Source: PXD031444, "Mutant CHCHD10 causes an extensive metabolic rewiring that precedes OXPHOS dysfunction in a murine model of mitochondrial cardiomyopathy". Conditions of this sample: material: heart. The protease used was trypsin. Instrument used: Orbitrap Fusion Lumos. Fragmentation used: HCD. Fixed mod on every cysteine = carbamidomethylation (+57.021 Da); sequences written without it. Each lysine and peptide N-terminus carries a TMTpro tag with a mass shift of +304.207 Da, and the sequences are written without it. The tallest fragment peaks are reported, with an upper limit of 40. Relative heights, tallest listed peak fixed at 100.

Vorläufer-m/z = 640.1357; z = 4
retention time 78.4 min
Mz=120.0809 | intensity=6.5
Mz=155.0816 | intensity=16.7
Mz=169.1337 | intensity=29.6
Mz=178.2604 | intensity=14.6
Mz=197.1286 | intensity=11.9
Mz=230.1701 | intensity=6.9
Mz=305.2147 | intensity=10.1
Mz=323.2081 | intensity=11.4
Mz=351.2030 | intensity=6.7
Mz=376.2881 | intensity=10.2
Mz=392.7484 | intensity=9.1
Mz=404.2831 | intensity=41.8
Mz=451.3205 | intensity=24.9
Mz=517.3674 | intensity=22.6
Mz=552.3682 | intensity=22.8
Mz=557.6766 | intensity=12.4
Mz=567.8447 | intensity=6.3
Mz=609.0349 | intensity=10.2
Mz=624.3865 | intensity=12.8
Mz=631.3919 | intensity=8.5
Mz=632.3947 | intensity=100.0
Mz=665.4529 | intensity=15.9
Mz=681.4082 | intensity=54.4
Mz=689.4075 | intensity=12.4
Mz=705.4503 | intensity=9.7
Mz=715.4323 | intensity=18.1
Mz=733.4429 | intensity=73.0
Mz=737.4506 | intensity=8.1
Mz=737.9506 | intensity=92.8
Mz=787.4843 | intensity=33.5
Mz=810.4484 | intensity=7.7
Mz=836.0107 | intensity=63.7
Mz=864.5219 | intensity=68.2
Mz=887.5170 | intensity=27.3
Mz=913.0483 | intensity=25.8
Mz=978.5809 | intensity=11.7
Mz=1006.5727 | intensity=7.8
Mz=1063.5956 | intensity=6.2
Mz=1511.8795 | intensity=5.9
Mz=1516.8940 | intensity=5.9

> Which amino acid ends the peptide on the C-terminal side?
Residue: lysine (K).

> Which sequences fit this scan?
VLDTPGPVLNLRPTDITK - near certain

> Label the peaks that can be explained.
155.0816 internal PG, 169.1337 internal PV-CO, 197.1286 internal PV, 305.2147 tag ion, 351.2030 internal PGPV, 376.2881 a1, 404.2831 b1, 451.3205 y1, 517.3674 b2, 552.3682 y2, 557.6766 y12^3, 567.8447 y7^2, 609.0349 y14^3, 624.3865 y8^2, 632.3947 b3, 665.4529 y3, 681.4082 y9^2, 705.4503 a4, 715.4323 b4-H2O, 733.4429 b4, 737.9506 y10^2, 787.4843 y11^2, 836.0107 y12^2, 864.5219 y13^2, 887.5170 b6, 913.0483 y14^2, 978.5809 y6

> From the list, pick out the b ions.
b1, b2, b3, b4 and b6.

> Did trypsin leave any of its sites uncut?
No, none.